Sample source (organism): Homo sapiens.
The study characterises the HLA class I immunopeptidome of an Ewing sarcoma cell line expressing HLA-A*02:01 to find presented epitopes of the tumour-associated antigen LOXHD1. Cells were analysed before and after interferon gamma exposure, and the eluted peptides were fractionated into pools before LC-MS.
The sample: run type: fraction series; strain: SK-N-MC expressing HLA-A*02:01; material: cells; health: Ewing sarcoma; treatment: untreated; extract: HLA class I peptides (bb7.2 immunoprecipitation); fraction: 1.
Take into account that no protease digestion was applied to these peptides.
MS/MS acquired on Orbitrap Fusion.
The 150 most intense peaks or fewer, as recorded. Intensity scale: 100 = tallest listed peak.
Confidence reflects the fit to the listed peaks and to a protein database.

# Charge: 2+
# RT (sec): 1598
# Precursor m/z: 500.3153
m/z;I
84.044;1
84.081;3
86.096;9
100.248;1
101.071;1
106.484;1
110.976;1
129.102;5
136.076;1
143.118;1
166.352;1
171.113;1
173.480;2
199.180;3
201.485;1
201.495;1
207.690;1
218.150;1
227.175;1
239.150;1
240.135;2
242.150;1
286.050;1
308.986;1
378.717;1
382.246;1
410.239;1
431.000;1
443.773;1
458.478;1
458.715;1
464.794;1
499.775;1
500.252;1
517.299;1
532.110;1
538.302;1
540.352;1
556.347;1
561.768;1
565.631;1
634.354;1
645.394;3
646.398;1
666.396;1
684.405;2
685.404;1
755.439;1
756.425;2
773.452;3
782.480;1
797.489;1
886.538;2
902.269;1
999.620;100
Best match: ILQKGLEKA
Assignment confidence: 0.99
Elemental formula: C45H82N12O13
Theoretical neutral mass: 998.6124 Da
Share of listed intensity explained: 82%
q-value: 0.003
Precursor neutral mass: 998.616 Da
Residues the ladder does not order: L6-E7, K8-A9
Ion assignments:
precursor 999.620
imm L/I 86.096
a2 199.180
imm K-NH3 84.081
y7 773.452
y6 645.394
y8 886.538
y7-NH3 756.425
b7 782.480
y5 517.299
y8++ 443.773
b2 227.175
y7-NH3++ 378.717
y2 218.150
imm E-H2O 84.044
y7-H2O 755.439
b5 540.352
imm Q 101.071
y6 M+1 646.398